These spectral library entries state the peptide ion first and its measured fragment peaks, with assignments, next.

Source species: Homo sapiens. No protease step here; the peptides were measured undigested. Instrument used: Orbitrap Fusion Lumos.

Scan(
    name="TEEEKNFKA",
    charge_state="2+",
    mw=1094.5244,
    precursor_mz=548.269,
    peak_mz=[129.103, 185.093, 203.104, 218.151, 231.099, 276.172, 360.142, 479.264, 489.185, 501.233, 518.311, 540.261, 607.359, 630.291, 647.354, 648.302, 713.314, 731.325, 736.403, 758.387, 759.334, 759.373, 776.398, 847.435, 850.398, 860.383, 865.445, 878.393, 887.430, 905.440, 976.478, 988.478, 994.488, 1006.488, 1024.499, 1041.505, 1051.510, 1059.516, 1077.527, 1095.537],
    intensity=[12, 2, 20, 4, 18, 1, 3, 3, 2, 2, 2, 2, 5, 2, 4, 4, 1, 3, 9, 2, 1, 2, 14, 10, 2, 1, 38, 10, 2, 3, 6, 3, 12, 6, 10, 3, 2, 2, 10, 100],
    label=["", "", "a2", "y2", "b2", "FK internal", "b3", "y4", "b4", "EEKN internal", "KNFK internal", "", "y5", "", "", "", "b6-H2O", "b6", "y6", "", "", "", "", "y7-H2O", "a7", "b7-H2O", "y7", "b7", "", "", "y8-H2O", "b8-H2O", "y8", "b8", "", "", "", "", "", "parent"]
)
Conf.: 99%

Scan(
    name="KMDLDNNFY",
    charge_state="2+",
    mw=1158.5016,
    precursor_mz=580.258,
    peak_mz=[104.071, 110.072, 120.081, 129.103, 136.076, 158.082, 165.055, 178.154, 182.082, 184.074, 243.156, 285.136, 297.109, 329.151, 375.172, 421.224, 439.198, 439.234, 488.256, 501.191, 544.197, 544.233, 562.207, 562.244, 603.284, 700.300, 717.327, 749.406, 797.318, 814.344, 831.370, 861.487, 862.489, 933.414, 950.443, 961.414, 977.517, 978.439, 1159.583, 1159.662],
    intensity=[6, 5, 82, 32, 34, 6, 20, 14, 59, 7, 10, 6, 7, 11, 7, 6, 8, 7, 16, 6, 6, 12, 15, 17, 18, 8, 22, 15, 12, 42, 100, 5, 23, 7, 7, 12, 18, 31, 12, 26],
    label=["", "", "immonium F", "", "immonium Y", "", "", "", "y1", "", "", "", "", "y2", "b3", "", "", "", "b4", "", "", "", "", "", "b5", "b6-NH3", "b6", "", "", "b7-NH3", "b7", "", "", "", "a8", "b8-NH3", "", "b8", "", ""]
)
Conf.: 99%